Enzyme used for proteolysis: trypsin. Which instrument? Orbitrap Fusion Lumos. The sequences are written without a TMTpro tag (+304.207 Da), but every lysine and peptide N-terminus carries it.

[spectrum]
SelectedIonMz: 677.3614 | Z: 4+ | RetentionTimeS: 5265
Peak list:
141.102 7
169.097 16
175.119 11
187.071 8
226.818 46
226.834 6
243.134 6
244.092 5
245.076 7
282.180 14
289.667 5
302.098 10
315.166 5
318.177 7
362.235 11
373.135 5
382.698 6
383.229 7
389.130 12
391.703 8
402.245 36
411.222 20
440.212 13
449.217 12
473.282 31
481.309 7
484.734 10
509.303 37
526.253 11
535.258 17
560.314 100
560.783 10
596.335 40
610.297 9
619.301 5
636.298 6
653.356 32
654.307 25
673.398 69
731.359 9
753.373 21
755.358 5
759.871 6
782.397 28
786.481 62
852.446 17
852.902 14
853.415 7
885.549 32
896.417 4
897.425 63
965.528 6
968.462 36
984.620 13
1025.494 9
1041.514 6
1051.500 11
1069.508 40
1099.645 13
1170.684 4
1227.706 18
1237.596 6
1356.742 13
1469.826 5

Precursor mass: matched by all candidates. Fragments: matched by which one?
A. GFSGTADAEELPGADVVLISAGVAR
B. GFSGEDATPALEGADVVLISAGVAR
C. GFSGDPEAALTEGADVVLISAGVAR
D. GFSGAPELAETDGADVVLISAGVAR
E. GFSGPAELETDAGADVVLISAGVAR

Answer: B
Compare the matched b and y ions: 15 for A, 22 for B, 16 for C, 15 for D and 15 for E.

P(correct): 0.99
Fragment assignments: 141.102 -> internal-PA-28, 169.097 -> internal-PA, 175.119 -> y1, 187.071 -> internal-GE, 243.134 -> internal-LE, 244.092 -> internal-GAD, 245.076 -> internal-ED, 282.180 -> internal-PAL, 302.098 -> internal-GED, 315.166 -> internal-SAGV, 362.235 -> b1, 373.135 -> internal-GEDA, 383.229 -> internal-TPAL, 389.130 -> internal-SGED, 402.245 -> y4, 411.222 -> internal-PALE, 473.282 -> y5, 481.309 -> a2, 509.303 -> b2, 560.314 -> y6, 596.335 -> b3, 653.356 -> b4, 673.398 -> y7, 782.397 -> b5, 786.481 -> y8, 885.549 -> y9, 897.425 -> b6, 968.462 -> b7, 984.620 -> y10, 1041.514 -> a8, 1051.500 -> b8-18, 1069.508 -> b8, 1099.645 -> y11, 1170.684 -> y12, 1227.706 -> y13, 1237.596 -> b10, 1356.742 -> y14, 1469.826 -> y15